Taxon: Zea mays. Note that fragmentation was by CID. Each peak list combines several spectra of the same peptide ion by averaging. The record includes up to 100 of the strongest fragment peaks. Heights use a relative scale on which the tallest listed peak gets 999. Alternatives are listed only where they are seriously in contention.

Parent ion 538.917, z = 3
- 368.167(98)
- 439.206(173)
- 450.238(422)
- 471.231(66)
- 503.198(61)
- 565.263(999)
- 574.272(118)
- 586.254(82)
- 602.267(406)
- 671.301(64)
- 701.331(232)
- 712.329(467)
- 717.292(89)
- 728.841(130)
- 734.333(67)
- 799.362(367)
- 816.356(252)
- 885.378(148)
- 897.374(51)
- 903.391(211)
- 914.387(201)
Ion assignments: 450.238 y_3 +FQR | 565.263 y_4 +D | 712.329 y_5 +F | 799.362 y_6 +S | 914.387 y_7 +D | 368.167 b_3 +VMH | 439.206 b_4 +A | 602.267 b_5 +Y | 701.331 b_6 +V | 816.356 b_7 +D | 903.391 b_8 +S | 885.378 b_8-H2O | 574.272 a_5 | 471.231 int HAYV | 503.198 int MHAY
Best candidate: VMHAYVDSFDFQR
Confidence: 99%
Not ruled out: none close
Molecular formula: C73H103N19O21S
Intensity explained: 90%
Bond coverage: 8 of 12